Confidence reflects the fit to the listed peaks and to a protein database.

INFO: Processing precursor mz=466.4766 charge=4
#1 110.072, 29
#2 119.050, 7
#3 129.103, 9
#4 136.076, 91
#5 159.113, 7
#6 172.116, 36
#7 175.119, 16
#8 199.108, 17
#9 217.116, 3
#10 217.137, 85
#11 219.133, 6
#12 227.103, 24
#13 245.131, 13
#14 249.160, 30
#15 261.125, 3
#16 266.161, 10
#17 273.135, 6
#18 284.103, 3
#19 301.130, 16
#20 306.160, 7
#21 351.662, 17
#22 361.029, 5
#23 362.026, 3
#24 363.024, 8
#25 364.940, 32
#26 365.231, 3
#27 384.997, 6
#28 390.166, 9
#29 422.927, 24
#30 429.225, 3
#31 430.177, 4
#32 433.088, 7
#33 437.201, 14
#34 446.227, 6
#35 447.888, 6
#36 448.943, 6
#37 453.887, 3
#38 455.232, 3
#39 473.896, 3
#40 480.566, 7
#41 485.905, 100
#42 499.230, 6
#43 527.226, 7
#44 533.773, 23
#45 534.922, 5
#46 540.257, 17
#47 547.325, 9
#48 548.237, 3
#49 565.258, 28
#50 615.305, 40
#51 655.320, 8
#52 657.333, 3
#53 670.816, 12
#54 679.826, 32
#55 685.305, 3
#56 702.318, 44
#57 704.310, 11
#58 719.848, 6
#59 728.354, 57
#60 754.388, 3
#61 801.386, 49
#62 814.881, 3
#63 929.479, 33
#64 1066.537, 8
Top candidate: MLYPEYHKVHQMMR (confident, 99%)
Calculated mass: 1861.8790 Da | Cleavages seen: 12 of 13 | From protein: Oxidative stress-induced growth inhibitor 1 (OSGIN1, Q9UJX0) | Residues: 332-345 | Organism: Homo sapiens | Order not shown by the fragments: M1-L2
Peak identities:
* 175.12 = y1
* 306.16 = y2
* 437.20 = y3
* 565.26 = y4
* 702.32 = y5
* 351.66 = y5 2+
* 801.39 = y6
* 929.48 = y7
* 1066.54 = y8
* 533.77 = y8 2+
* 615.31 = y9 2+
* 679.83 = y10 2+
* 728.35 = y11 2+
* 485.91 = y11 3+
* 540.26 = y12 3+
* 245.13 = b2
* 548.24 = y4-NH3
* 670.82 = y10-H2O 2+
* 217.14 = a2
* 199.11 = int. PE-CO
* 227.10 = int. PE
* 261.13 = int. YP
* 266.16 = int. HK
* 273.14 = int. YH-CO
* 301.13 = int. YH
* 365.23 = int. HKV
* 390.17 = int. YPE
* 429.23 = int. YHK
* 527.23 = int. PEYH
* 655.32 = int. PEYHK
* 754.39 = int. PEYHKV
* 110.07 = immonium H
* 136.08 = immonium Y

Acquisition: Taxonomy: Homo sapiens. Digestion: trypsin. The fragments were produced by HCD.